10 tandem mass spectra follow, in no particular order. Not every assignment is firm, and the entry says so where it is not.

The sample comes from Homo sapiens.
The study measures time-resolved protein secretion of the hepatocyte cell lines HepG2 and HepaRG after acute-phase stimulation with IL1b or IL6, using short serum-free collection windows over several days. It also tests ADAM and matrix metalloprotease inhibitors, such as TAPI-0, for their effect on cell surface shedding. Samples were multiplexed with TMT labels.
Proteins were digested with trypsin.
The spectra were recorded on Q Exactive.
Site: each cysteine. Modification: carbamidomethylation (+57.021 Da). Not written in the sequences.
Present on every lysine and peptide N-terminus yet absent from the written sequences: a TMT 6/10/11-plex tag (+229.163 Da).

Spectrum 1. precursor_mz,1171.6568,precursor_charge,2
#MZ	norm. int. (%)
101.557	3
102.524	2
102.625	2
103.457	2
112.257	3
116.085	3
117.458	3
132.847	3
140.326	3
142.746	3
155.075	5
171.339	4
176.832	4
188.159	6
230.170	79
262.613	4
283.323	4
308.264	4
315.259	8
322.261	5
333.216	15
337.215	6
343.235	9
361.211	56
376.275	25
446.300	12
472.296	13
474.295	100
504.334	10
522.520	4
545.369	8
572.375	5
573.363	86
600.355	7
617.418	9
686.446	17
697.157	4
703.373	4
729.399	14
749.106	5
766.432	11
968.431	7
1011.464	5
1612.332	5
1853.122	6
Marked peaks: 230.170 (cleaved tag) | 333.216 (a1+) | 361.211 (b1+) | 376.275 (y1+) | 446.300 (a2+) | 474.295 (b2+) | 504.334 (y2+) | 545.369 (a3+) | 573.363 (b3+) | 617.418 (y3+) | 686.446 (b4+)
Likeliest peptide: MLVIPPGLSEEEEALQK via the M+1 peak
Match confidence: 75%
Runners-up: anything else [25%]
Precursor neutral mass: 2341.299 Da (M+1 peak)

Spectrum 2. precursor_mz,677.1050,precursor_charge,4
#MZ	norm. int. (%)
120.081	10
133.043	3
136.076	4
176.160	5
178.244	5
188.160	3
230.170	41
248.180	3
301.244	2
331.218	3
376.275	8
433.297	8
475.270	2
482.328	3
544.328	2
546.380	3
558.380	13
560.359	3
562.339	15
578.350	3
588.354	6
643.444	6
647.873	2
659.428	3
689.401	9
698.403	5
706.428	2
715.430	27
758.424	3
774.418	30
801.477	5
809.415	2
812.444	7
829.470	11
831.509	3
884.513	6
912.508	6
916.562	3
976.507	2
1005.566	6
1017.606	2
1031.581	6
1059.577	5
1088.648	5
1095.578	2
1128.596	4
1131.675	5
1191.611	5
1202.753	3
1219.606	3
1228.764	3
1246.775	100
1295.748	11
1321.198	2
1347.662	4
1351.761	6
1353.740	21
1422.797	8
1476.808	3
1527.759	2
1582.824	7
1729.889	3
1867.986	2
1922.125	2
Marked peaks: 120.081 (imm. F) | 133.043 (imm. C(cam)) | 136.076 (imm. Y) | 230.170 (cleaved tag) | 376.275 (y1+) | 433.297 (y2+) | 482.328 (b2-NH3+) | 544.328 (y3-H2O+) | 562.339 (y3+) | 578.350 (int GYK) | 647.873 (y7++) | 698.403 (b4-NH3+) | 715.430 (b4+) | 774.418 (y5+) | 801.477 (a5+) | 812.444 (b5-NH3+) | 829.470 (b5+) | 912.508 (b6-CH4SO+) | 976.507 (b6+) | 1059.577 (b7-CH4SO+) | 1131.675 (y6+) | 1219.606 (b8-CH4SO+) | 1347.662 (b10-CH4SO+) | 1351.761 (y8+) | 1422.797 (y9+) | 1582.824 (y10+) | 1729.889 (y11+) | 1867.986 (b12-CH4SO+)
Likeliest peptide: RITDNM[Oxidation]FCAGYKPDEGK
Match confidence: 99%
Precursor error: -0.5 ppm
Bond coverage: 12 of 16
Precursor neutral mass: 2704.391 Da

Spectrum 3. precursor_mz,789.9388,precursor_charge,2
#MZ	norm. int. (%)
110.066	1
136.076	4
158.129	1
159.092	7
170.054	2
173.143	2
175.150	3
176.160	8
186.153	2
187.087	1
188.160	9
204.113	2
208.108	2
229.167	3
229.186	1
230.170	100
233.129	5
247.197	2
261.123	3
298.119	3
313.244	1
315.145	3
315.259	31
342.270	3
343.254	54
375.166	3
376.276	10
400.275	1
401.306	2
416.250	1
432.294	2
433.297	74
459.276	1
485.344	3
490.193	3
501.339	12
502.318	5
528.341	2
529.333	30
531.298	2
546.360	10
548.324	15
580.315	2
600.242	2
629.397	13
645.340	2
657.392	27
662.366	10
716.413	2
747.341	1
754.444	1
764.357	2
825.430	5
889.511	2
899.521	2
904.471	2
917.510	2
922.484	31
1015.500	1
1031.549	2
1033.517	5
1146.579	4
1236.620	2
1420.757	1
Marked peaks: 136.076 (imm. Y) | 159.092 (imm. W) | 230.170 (cleaved tag) | 233.129 (int PY-CO) | 261.123 (int PY) | 315.145 (int WQ) | 315.259 (a1+) | 343.254 (b1+) | 375.166 (int PYN) | 376.276 (y1+) | 433.297 (y2+) | 490.193 (int PYNN[Deamidated]) | 501.339 (a2+) | 529.333 (b2+) | 531.298 (y3-NH3+) | 548.324 (y3+) | 629.397 (a3+) | 645.340 (y4-NH3+) | 657.392 (b3+) | 662.366 (y4+) | 754.444 (b4+) | 825.430 (y5+) | 889.511 (a5+) | 917.510 (b5+) | 922.484 (y6+) | 1031.549 (b6+) | 1033.517 (y7-NH3+) | 1146.579 (b7+) | 1236.620 (y8+)
Likeliest peptide: LWQPYNN[Deamidated]GK
Match confidence: 99%
Precursor error: +1.4 ppm
Bond coverage: 8 of 8
Precursor neutral mass: 1577.863 Da

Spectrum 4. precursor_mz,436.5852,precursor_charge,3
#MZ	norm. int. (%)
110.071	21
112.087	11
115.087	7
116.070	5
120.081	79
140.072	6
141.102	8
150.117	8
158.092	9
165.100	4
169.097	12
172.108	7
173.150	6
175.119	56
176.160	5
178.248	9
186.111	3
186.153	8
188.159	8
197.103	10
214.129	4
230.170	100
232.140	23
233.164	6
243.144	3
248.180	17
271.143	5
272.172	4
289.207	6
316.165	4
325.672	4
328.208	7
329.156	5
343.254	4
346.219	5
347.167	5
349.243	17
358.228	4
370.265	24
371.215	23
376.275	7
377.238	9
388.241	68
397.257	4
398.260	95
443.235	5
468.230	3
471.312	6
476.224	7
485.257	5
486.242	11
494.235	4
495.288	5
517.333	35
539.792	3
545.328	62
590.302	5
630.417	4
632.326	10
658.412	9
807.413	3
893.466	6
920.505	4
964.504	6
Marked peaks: 112.087 (imm. R-NH3) | 120.081 (imm. F) | 158.092 (y1-NH3+) | 175.119 (y1+) | 186.111 (y3-NH3++) | 214.129 (int GR) | 230.170 (cleaved tag) | 325.672 (y5++) | 329.156 (int DGR) | 370.265 (a2+) | 371.215 (y3-NH3+) | 388.241 (y3+) | 398.260 (b2+) | 476.224 (int FDGR) | 485.257 (y4-H2O+) | 486.242 (y4-NH3+) | 517.333 (a3+) | 545.328 (b3+) | 630.417 (a4+) | 632.326 (y5-H2O+) | 658.412 (b4+) | 893.466 (y7-NH3+) | 920.505 (b6+) | 964.504 (y8-NH3+)
Likeliest peptide: PAFIFDGRR
Match confidence: 98%
Precursor error: -0.9 ppm
Bond coverage: 5 of 8
Precursor neutral mass: 1306.734 Da

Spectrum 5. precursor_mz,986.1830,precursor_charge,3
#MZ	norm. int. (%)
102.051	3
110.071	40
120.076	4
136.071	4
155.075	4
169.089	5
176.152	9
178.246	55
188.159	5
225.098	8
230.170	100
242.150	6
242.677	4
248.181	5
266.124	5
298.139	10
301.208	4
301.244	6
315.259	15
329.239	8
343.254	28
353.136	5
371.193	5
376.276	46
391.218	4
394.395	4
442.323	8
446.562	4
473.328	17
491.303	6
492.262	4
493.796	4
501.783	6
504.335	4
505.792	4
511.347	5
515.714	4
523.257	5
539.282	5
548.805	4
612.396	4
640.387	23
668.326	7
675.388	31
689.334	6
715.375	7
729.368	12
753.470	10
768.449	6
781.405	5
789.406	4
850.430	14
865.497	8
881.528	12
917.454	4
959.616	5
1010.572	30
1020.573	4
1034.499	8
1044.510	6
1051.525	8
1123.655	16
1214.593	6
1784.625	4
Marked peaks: 110.071 (imm. H) | 225.098 (int SH) | 230.170 (cleaved tag) | 242.150 (int LQ) | 266.124 (int HQ) | 298.139 (int PAE) | 315.259 (a1+) | 343.254 (b1+) | 371.193 (int ELQ) | 376.276 (y1+) | 491.303 (y2+) | 511.347 (b3+) | 539.282 (int PAELQ) | 612.396 (a4+) | 640.387 (b4+) | 668.326 (int PAELQE) | 675.388 (y4+) | 753.470 (b5+) | 881.528 (b6+) | 917.454 (y14++) | 1010.572 (b7+) | 1034.499 (y7-NH3+) | 1051.525 (y7+) | 1123.655 (b8+) | 1214.593 (y8+)
Likeliest peptide: LPAELQELPGLSHQYW[Dioxidation]SAPSDK
Match confidence: 85%
Runners-up: anything else [15%]
Precursor error: -3.8 ppm
Bond coverage: 12 of 21
Precursor neutral mass: 2955.527 Da

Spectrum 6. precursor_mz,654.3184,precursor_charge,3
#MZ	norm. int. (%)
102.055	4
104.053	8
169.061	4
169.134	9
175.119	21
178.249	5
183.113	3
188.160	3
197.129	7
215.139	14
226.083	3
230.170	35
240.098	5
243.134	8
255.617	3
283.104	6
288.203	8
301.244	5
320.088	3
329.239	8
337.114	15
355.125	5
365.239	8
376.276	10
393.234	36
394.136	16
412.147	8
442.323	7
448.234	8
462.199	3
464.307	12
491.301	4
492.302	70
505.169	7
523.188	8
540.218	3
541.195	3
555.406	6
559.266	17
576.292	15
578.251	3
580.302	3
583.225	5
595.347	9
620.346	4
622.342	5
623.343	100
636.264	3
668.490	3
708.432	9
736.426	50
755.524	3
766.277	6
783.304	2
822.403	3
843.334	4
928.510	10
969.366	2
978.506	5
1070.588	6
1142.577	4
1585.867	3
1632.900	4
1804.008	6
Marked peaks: 104.053 (imm. M) | 169.134 (int PV-CO) | 175.119 (y1+) | 197.129 (int PV) | 230.170 (cleaved tag) | 288.203 (y2+) | 365.239 (a1+) | 393.234 (b1+) | 448.234 (y3+) | 464.307 (a2+) | 492.302 (b2+) | 559.266 (y4-NH3+) | 576.292 (y4+) | 595.347 (a3+) | 623.343 (b3+) | 708.432 (a4+) | 736.426 (b4+) | 1142.577 (b8+)
Likeliest peptide: YVMLPVADQDQCIR with an aluminium ion in place of three protons (+23.958 Da) (unlocalised)
Match confidence: 90%
Precursor neutral mass: 1959.933 Da

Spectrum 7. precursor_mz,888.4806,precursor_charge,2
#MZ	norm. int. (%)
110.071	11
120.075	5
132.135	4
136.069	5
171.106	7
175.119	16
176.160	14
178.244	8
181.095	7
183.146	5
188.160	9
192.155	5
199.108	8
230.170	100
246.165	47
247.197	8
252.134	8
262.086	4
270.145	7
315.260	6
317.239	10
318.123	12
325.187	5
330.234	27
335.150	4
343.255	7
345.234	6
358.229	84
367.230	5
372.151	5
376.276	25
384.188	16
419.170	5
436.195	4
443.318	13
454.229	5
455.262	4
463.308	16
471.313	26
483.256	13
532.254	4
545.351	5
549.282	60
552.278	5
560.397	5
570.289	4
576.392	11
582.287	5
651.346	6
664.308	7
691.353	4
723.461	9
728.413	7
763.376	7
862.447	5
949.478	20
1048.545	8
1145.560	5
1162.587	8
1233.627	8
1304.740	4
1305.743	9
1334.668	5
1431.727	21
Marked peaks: -
Likeliest peptide: not identified
Precursor neutral mass: 1774.947 Da

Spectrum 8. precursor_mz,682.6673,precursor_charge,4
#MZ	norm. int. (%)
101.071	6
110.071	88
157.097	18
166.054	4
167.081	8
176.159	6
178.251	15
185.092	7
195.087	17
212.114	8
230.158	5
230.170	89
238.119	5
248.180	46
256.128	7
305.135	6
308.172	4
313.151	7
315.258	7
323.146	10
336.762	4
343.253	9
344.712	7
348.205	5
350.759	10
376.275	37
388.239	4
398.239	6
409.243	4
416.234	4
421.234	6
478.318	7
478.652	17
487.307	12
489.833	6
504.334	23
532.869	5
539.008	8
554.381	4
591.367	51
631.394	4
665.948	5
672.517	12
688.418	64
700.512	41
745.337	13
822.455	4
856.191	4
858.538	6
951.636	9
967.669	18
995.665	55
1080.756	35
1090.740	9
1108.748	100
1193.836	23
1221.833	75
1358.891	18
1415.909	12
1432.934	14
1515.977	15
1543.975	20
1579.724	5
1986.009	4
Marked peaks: 101.071 (imm. Q) | 110.071 (imm. H) | 157.097 (int PS-CO) | 167.081 (int PS-H2O) | 185.092 (int PS) | 195.087 (int HG) | 230.170 (cleaved tag) | 238.119 (int APS-H2O) | 256.128 (int APS) | 308.172 (int IHG) | 313.151 (int PSQ) | 315.258 (a1+) | 323.146 (int HGQ) | 343.253 (b1+) | 344.712 (y4++) | 350.759 (b2++) | 376.275 (y1+) | 409.243 (int PPTL) | 487.307 (y2-NH3+) | 504.334 (y2+) | 539.008 (b11+++) | 591.367 (y3+) | 672.517 (a2+) | 688.418 (y4+) | 700.512 (b2+) | 967.669 (a5+) | 995.665 (b5+) | 1080.756 (a6+) | 1090.740 (b6-H2O+) | 1108.748 (b6+) | 1193.836 (a7+) | 1221.833 (b7+) | 1358.891 (b8+) | 1415.909 (b9+) | 1515.977 (a10+) | 1543.975 (b10+)
Likeliest peptide: LKPPTLIHGQAPSAGLPSQK
Match confidence: 99%
Precursor error: -0.5 ppm
Bond coverage: 13 of 19
Precursor neutral mass: 2726.640 Da

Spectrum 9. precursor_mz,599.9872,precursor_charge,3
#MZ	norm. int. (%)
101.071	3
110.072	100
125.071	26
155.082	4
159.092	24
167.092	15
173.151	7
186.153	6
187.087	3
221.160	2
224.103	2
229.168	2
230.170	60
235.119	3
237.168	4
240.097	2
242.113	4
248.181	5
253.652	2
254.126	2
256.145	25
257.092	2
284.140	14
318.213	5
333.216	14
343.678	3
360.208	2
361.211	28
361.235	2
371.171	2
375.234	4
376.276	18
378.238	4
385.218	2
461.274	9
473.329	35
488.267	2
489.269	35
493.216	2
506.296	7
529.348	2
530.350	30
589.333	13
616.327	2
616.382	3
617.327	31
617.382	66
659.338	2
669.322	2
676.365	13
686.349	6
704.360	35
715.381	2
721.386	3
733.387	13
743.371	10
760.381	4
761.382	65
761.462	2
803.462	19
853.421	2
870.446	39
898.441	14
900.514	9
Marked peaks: 101.071 (imm. Q) | 110.072 (imm. H) | 155.082 (int GP) | 159.092 (imm. W) | 224.103 (int SGP-H2O) | 230.170 (cleaved tag) | 235.119 (int HP) | 237.168 (y2++) | 242.113 (int SGP) | 256.145 (int PW-CO) | 284.140 (int PW) | 333.216 (a1+) | 361.211 (b1+) | 371.171 (int PWS) | 376.276 (y1+) | 461.274 (a2+) | 473.329 (y2+) | 489.269 (b2+) | 530.350 (y3+) | 589.333 (a3+) | 617.327 (b3+) | 617.382 (y4+) | 676.365 (a4+) | 686.349 (b4-H2O+) | 704.360 (b4+) | 733.387 (a5+) | 743.371 (b5-H2O+) | 761.382 (b5+) | 803.462 (y5+) | 870.446 (a6+) | 898.441 (b6+) | 900.514 (y6+)
Likeliest peptide: MQQSGHPWSGPK
Match confidence: 99%
Precursor error: +0.0 ppm
Bond coverage: 11 of 11
Precursor neutral mass: 1796.940 Da

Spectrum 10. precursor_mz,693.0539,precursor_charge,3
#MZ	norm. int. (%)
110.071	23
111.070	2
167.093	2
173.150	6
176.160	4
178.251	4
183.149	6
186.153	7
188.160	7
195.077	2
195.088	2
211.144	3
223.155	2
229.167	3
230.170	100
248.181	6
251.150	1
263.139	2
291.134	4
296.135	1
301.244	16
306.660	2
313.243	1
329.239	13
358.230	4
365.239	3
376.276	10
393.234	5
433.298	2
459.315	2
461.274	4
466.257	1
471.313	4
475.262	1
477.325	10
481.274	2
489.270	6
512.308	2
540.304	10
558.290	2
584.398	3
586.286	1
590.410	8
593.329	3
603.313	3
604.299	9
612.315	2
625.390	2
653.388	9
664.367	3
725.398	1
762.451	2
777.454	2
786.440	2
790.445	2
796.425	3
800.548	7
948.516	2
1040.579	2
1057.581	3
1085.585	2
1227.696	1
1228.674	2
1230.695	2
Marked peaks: 110.071 (imm. H) | 230.170 (cleaved tag) | 296.135 (int HTG) | 365.239 (a1+) | 376.276 (y1+) | 393.234 (b1+) | 475.262 (y11+++) | 512.308 (a2+) | 540.304 (b2+) | 593.329 (y3+) | 625.390 (a3+) | 653.388 (b3+) | 664.367 (y4+) | 762.451 (a4+) | 777.454 (y5+) | 790.445 (b4+) | 948.516 (b6+) | 1057.581 (a7+) | 1085.585 (b7+)
Likeliest peptide: YFLHTGHLTIAGCK via the M+1 peak
Match confidence: 99%
Bond coverage: 10 of 13
Precursor neutral mass: 2076.140 Da (M+1 peak)